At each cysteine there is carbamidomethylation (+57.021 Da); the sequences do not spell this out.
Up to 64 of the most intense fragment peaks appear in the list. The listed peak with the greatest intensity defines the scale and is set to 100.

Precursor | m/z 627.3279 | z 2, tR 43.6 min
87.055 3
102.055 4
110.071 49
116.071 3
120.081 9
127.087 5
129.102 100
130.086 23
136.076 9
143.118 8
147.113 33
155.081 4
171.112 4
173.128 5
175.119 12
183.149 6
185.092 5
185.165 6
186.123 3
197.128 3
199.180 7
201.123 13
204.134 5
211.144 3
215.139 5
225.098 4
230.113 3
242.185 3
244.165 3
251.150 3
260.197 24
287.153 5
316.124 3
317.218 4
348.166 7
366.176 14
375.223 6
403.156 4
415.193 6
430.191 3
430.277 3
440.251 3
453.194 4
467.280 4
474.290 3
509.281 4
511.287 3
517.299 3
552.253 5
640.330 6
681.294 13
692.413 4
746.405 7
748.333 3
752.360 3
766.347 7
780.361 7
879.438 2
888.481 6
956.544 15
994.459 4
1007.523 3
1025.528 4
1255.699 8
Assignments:
129.102,y(1)-H2O
110.071,H immonium
147.113,y(1)
260.197,y(2)
130.086,y(1)-NH3
366.176,b(3)
681.294,b(6)
201.123,a(2)
780.361,b(7)
348.166,b(3)-H2O
888.481,y(8)
375.223,y(3)
415.193,internal SNNV
994.459,b(9)
1025.528,y(9)
242.185,y(2)-H2O
474.290,y(4)
316.124,internal SNN
87.055,N immonium
1007.523,y(9)-H2O
879.438,b(8)
Rank 1: DLHSNNVVDIK
Estimated confidence: very high
Alternatives: none
Modified residues: none
Chemical formula: C53H88N16O19
Matched intensity: 60%
Bond coverage: 7 of 10
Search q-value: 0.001
Cleavage: one end was not made by the enzyme
Order taken from the database: D1-L2, S4-N6

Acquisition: The sample comes from Schistosoma mansoni. The sample: material: male head; time: adult, 45 days after mouse infection; sex: male. Digestion: trypsin.